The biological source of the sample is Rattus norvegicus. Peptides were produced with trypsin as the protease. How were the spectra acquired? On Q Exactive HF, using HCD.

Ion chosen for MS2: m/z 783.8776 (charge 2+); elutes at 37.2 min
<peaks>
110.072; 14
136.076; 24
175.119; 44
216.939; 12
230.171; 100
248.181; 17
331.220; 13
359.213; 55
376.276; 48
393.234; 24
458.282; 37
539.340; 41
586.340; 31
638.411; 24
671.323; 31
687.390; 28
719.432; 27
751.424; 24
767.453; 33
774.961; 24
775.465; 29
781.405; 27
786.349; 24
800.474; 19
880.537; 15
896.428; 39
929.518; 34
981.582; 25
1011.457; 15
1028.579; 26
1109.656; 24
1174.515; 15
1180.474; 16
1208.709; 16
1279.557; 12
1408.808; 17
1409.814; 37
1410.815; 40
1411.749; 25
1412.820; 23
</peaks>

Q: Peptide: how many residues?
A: 10 residues.

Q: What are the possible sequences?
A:
1. (+229.16)-YYN(+0.98)DC(+57.02)YAVLR, probability 99%

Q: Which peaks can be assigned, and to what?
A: 136.076 = imm. Y | 175.119 = y(1) | 230.171 = whole tag | 393.234 = b(1) | 671.323 = b(3) | 781.405 = y(6) | 786.349 = b(4) | 896.428 = y(7) | 1011.457 = y(8) | 1174.515 = y(9) | 1180.474 = b(7) | 1279.557 = b(8)

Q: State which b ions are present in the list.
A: b1, b3, b4, b7 and b8.